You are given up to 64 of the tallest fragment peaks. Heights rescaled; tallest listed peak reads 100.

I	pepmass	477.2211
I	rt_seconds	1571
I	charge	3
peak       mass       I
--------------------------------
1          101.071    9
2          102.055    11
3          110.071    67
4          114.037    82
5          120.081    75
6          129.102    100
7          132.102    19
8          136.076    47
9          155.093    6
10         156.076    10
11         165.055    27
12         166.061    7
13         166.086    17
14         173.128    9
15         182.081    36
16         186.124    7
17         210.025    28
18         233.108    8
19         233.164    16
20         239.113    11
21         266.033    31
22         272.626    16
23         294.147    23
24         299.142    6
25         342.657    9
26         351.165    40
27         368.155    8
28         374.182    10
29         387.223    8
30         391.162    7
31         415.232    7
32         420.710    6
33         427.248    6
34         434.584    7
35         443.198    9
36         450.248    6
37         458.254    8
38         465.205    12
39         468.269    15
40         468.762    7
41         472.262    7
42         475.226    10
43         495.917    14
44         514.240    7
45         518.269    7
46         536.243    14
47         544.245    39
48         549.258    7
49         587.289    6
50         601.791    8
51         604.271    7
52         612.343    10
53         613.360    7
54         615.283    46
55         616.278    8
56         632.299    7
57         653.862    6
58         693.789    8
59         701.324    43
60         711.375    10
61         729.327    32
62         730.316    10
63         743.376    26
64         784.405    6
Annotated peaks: Imm-F 120.081 | Imm-H 110.071 | b6 615.283 | y6 701.324 | y6 2+ 351.165 | b5 544.245 | b7 729.327 | y1 166.086 | b5 2+ 272.626 | int PETHA 536.243 | int PETH 465.205 | Imm-E 102.055 | y3 374.182 | y4 475.226 | int GRND 443.198 | int ETH 368.155 | y5 604.271 | a6 587.289 | b6-H2O 2+ 299.142
Putative peptide: TGRNDANPETHAF
Probability: 0.99
Modified residues: none | Chemical formula: C59H88N20O22 | Error: +2.3 ppm | Backbone bonds with an ion: 7 of 12 | Protein's organism: Homo sapiens | Measured neutral mass: 1428.641 Da

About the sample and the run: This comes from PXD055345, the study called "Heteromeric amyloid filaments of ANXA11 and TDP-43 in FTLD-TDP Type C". The sample comes from Homo sapiens. Sample conditions: material: prefrontal cortex, sarkosyl-insoluble filament extract; clinical group: FTLD-TDP type C; extract: sarkosyl-insoluble, chymotrypsin digest; fraction: 4. Enzyme used for proteolysis: chymotrypsin. The instrument was Q Exactive Plus, and the fragmentation method was HCD.